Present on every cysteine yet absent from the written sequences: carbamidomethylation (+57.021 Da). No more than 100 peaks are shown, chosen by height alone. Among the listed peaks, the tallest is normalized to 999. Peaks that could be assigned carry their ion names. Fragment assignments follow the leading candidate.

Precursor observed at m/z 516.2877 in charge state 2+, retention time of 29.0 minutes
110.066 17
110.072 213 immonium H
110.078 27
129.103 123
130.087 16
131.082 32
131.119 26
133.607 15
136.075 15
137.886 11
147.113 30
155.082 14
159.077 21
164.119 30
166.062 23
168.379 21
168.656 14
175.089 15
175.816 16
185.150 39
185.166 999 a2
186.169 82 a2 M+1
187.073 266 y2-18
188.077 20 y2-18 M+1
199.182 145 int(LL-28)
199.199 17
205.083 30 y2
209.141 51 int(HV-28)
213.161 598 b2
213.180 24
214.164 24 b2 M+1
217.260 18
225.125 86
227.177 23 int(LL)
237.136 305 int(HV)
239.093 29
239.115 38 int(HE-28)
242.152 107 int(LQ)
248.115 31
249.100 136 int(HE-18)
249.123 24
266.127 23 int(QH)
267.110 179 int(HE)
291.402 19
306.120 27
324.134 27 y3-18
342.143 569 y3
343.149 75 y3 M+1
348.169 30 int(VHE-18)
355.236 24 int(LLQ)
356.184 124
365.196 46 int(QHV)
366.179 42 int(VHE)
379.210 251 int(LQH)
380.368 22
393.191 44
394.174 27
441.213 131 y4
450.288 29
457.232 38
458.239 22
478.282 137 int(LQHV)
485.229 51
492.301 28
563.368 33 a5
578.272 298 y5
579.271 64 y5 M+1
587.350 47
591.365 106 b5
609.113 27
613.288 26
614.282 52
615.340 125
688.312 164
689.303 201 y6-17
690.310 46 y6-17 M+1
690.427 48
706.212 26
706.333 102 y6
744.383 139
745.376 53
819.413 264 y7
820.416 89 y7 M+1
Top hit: VLLQHVHEG
P(correct): 99%
Elemental formula: C46H74N14O13
Calculated monoisotopic mass: 1030.5560 Da
Precursor mass error: +4.7 ppm
Intensity explained: 76%
Bond coverage: 6 of 8
Protein: E3 ubiquitin-protein ligase ARIH1 (ARIH1, Q9Y4X5)
Position in protein: 538-546
Measured neutral mass: 1030.561 Da

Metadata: Species: Homo sapiens. MS/MS fragmentation: HCD.